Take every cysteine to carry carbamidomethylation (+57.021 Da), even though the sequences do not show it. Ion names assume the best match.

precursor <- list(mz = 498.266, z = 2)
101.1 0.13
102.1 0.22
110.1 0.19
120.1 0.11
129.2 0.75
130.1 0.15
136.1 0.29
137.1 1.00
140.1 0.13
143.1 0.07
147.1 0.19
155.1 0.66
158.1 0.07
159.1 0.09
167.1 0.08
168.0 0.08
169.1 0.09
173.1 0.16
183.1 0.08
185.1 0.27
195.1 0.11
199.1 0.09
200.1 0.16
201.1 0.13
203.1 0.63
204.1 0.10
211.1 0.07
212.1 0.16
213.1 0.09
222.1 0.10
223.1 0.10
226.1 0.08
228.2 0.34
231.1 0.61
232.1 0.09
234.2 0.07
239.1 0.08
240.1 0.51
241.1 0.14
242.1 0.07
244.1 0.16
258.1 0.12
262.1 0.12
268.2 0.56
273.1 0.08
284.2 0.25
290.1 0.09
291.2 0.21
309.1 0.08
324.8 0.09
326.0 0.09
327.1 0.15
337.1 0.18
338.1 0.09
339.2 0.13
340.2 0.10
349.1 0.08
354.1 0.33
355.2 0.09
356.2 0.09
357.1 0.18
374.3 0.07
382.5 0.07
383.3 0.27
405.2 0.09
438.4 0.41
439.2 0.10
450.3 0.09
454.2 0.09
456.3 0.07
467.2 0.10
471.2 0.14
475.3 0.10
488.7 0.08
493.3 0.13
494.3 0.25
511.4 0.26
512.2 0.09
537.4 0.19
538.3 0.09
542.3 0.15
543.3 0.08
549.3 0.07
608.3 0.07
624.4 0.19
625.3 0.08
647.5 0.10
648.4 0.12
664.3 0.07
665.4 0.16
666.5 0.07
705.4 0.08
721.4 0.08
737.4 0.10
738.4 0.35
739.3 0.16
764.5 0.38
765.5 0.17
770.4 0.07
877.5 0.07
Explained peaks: 155.1 [y1] | 268.2 [y2] | 383.3 [y3] | 511.4 [y4] | 624.4 [y5] | 738.4 [y6] | 258.1 [b2] | 137.1 [y1-H2O] | 493.3 [y4-H2O] | 494.3 [y4-NH3] | 721.4 [y6-NH3] | 240.1 [b2-H2O] | 354.1 [b3-H2O] | 102.1 [a1] | 512.2 [y4 M+1] | 625.3 [y5 M+1] | 739.3 [y6 M+1]
Top candidate: EQNLQDIK[Label:13C(6)15N(2)] (99%)
Monoisotopic mass: 994.5175 Da | Explained intensity: 31% | Backbone bonds with an ion: 6 of 7 | Precursor neutral mass: 994.517 Da | Order not fixed by the main ion series: E1-Q2

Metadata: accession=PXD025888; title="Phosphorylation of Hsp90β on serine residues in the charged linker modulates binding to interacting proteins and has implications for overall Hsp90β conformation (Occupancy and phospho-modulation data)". The sample under study is from Homo sapiens. The experiment used Orbitrap Fusion as its mass spectrometer. Fragments were measured at unit resolution, so match them within 0.5 m/z.